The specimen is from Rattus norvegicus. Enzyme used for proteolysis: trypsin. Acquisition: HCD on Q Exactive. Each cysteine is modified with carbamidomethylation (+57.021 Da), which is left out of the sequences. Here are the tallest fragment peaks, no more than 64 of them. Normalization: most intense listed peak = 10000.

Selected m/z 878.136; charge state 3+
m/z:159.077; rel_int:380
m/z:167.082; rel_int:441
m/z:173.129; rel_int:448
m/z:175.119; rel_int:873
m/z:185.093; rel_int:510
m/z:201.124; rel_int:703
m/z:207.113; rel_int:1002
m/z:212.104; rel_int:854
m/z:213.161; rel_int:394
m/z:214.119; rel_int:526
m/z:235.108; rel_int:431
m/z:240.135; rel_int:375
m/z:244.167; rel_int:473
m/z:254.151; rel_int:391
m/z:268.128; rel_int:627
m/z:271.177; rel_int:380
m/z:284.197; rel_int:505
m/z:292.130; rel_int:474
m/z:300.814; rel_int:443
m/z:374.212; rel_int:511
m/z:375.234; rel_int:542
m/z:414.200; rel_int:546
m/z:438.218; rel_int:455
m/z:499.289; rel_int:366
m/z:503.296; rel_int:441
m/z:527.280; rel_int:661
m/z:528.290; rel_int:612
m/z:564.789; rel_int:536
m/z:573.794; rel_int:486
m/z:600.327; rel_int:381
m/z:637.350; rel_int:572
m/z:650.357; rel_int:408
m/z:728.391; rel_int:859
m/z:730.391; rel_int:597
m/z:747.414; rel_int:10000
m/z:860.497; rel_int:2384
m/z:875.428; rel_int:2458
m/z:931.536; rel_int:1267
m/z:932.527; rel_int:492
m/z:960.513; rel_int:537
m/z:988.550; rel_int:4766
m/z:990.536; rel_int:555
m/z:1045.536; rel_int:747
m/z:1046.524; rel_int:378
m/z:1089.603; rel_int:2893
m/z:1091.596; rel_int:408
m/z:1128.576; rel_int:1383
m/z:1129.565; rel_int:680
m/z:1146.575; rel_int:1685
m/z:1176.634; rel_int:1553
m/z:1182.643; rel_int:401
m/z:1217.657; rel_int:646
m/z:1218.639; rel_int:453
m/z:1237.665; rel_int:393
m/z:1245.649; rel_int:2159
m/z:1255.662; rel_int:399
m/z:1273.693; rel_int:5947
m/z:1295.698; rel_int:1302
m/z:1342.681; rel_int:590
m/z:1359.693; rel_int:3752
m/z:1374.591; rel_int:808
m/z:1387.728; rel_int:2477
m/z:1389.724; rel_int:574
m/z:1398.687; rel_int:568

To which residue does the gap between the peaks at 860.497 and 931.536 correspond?
gap=71.039; residue=alanine (A); residue mass=71.037

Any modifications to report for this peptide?
Yes. Present: oxidation on M7.

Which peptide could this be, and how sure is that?
- IREESLM(ox)LGTVNPSTGALPFQSLR 90%

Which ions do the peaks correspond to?
175.119,y1
375.234,y3
503.296,y4
650.357,y5
747.414,y6
374.212,y6^2+
860.497,y7
931.536,y8
988.550,y9
1089.603,y10
1176.634,y11
1273.693,y12
637.350,y12^2+
1387.728,y13
728.391,b6
875.428,b7
438.218,b7^2+
1045.536,b9
1146.575,b10
573.794,b10^2+
1245.649,b11
1359.693,b12
1129.565,b21^2+
271.177,y2-NH3
730.391,y6-NH3
1128.576,b10-H2O
564.789,b10-H2O^2+
1295.698,b12-CH4SO
1217.657,a11
159.077,internal GT
167.082,internal PS-H2O
173.129,internal SL-CO
185.093,internal PS
201.124,internal SL
212.104,internal NP
214.119,internal VN
414.200,internal PSTGA
527.280,internal PSTGAL

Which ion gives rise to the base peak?
m/z 747.414 is assigned as y6, that is, the last 6 residues (PFQSLR), charge 1+.

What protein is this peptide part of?
Guanidino acid hydrolase, mitochondrial (Agmat, Q0D2L3), residues 98 to 121.